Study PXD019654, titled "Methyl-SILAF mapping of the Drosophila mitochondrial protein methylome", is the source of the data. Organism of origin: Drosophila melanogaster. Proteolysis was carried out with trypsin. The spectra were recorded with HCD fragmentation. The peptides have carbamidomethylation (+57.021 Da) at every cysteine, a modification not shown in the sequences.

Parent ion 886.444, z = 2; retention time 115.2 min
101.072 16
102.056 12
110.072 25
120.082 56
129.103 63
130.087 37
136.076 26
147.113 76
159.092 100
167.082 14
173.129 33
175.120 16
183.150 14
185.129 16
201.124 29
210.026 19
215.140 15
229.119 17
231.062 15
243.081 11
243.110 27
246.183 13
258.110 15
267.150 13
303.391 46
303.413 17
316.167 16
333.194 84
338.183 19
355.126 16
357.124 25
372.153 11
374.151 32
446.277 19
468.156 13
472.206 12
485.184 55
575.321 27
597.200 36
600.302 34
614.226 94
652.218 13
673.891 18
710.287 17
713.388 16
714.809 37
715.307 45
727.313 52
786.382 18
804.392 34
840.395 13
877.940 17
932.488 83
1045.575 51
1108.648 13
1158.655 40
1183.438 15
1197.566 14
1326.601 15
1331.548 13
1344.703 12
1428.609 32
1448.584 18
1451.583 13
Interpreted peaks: imm W at 159.092, b5 at 614.226, y2 at 333.194, y7 at 932.488, y1 at 147.113, y1-18 at 129.103, b4 at 485.184, b6 at 727.313, y8 at 1045.575, y9 at 1158.655, y1-17 at 130.087, b5-17 at 597.200, y6 at 804.392, internal MNQ at 374.151, internal NQ at 243.110, y4 at 575.321, b3 at 357.124, y3 at 446.277, y6-18 at 786.382, b6-17 at 710.287, y2-17 at 316.167, imm Q at 101.072, internal QE at 258.110, b11 at 1326.601, b10 at 1197.566, b7 at 840.395, b4-17 at 468.156, imm E at 102.056, internal NDEL at 472.206, internal NQE at 372.153, b2 at 243.081
Peptide: (-17.03)-QMNQELIKNDELWK [very strong]
PTMs: cyclisation to pyroglutamate on the N-terminus | Matched intensity: 61% | Taxon: Drosophila melanogaster | Residues the ladder does not order: Q1-M2, N9-D10